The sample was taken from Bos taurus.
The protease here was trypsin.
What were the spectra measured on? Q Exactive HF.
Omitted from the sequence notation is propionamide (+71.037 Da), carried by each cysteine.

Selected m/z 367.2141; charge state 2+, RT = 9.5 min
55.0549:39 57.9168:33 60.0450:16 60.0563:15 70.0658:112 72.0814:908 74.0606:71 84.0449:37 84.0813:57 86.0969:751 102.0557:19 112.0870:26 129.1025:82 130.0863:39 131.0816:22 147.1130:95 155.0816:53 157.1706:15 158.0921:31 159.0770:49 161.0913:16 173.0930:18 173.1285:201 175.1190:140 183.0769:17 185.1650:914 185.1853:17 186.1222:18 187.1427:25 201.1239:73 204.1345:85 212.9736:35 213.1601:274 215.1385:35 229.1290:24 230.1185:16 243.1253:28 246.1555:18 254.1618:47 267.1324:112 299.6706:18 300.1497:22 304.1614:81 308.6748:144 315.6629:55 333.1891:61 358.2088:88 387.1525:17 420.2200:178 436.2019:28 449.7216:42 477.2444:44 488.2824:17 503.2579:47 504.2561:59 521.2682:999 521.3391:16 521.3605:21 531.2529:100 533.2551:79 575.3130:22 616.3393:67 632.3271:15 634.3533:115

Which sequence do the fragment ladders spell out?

Taking the precursor at m/z 367.2141 with its charge of 2+, we get a neutral mass of 732.414 Da.

In the y series, reading runs from the C-terminus and begins at water plus a proton (19.018):
y1 175.1190: +156.1012 = R
y2 246.1555: +71.0365 = A
y3 333.1891: +87.0336 = S
y4 420.2200: +87.0309 = S
y5 521.2682: +101.0482 = T
y6 634.3533: +113.0851 = L/I
Subtract the last y ion from the whole peptide (MH+): 99.07 = V

VLTSSAR is the matched peptide, and its calculated mass is 732.413 Da. The ladders do not distinguish L from I.

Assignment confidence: 99%
Peak identities: S immonium 60.05 | V immonium 72.08 | T immonium 74.06 | L/I immonium 86.10 | R-NH3 immonium 112.09 | int SA-CO 131.08 | y1-NH3 158.09 | int SA 159.08 | y1 175.12 | a2 185.17 | int LT-CO 187.14 | b2 213.16 | int LT 215.14 | y2-NH3 229.13 | y2 246.16 | y6-H2O^2+ 308.67 | y3 333.19 | prec-H2O^2+ 358.21 | y4 420.22 | y5-H2O 503.26 | y5 521.27 | y6-H2O 616.34 | y6 634.35